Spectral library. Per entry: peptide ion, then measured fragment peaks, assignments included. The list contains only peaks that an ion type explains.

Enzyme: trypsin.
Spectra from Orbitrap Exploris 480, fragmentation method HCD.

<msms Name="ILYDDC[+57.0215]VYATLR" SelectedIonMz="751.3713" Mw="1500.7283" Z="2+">
<mzs>136.076 175.119 199.181 215.139 227.176 249.160 277.155 279.098 288.203 389.251 394.125 460.288 623.351 722.420 882.450 997.477 1112.504 1275.566 1388.651</mzs>
<intensities>100 38 86 6 40 24 9 9 9 10 7 20 47 22 34 45 67 100 13</intensities>
<label>"imm Y" "y1" "a2" "internal TL" "b2" "internal LY-CO" "internal LY" "internal YD" "y2" "y3" "internal YDD" "y4" "y5" "y6" "y7" "y8" "y9" "y10" "y11"</label>
</msms>
Certainty: almost certain, 99%

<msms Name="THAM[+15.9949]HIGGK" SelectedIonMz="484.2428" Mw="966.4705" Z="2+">
<mzs>110.071 129.102 130.086 147.113 204.134 209.104 211.119 221.104 239.114 261.156 292.141 310.151 356.139 374.240 401.720 433.719 452.244 469.223 511.299 530.245 566.251 594.246 594.336 658.334 665.373 729.372</mzs>
<intensities>49 41 14 22 18 9 19 10 100 51 14 19 13 27 44 48 36 11 20 8 9 14 19 12 79 52</intensities>
<label>"imm H" "y1-H2O" "y1-NH3" "y1" "y2" "internal HA" "a2" "b2-H2O" "b2" "y3" "b3-H2O" "b3" "internal HAM[+15.9949]" "y4" "y8-CH4SO^2" "y8^2" "prec-CH4SO^2" "internal AM[+15.9949]HI" "y5" "b5-CH4SO" "a5" "b5" "y6-CH4SO" "y6" "y7-CH4SO" "y7"</label>
</msms>
Certainty: almost certain, 99%

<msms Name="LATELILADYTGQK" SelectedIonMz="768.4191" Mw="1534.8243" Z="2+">
<mzs>129.102 136.076 147.113 157.133 173.092 185.128 199.180 203.102 213.087 227.176 231.098 243.134 268.166 284.124 286.177 302.135 326.171 332.193 344.182 397.208 415.219 433.240 457.266 500.308 510.292 528.303 596.304 623.376 641.386 711.330 782.367 895.451 1008.535 1121.619 1250.662 1351.713</mzs>
<intensities>12 10 10 21 8 32 9 10 8 11 34 10 16 12 16 13 10 26 30 27 36 27 12 15 24 27 32 11 9 34 72 100 65 28 11 7</intensities>
<label>"y1-H2O" "imm Y" "y1" "a2" "internal AT" "b2" "internal LI-CO" "internal TE-CO" "internal TE-H2O" "internal LI" "internal TE" "internal EL" "b3-H2O" "internal ATE-H2O" "b3" "internal ATE" "internal TEL-H2O" "y3" "internal TEL" "b4-H2O" "b4" "y4" "internal TELI" "a5" "b5-H2O" "b5" "y5" "b6-H2O" "b6" "y6" "y7" "y8" "y9" "y10" "y11" "y12"</label>
</msms>
Certainty: almost certain, 99%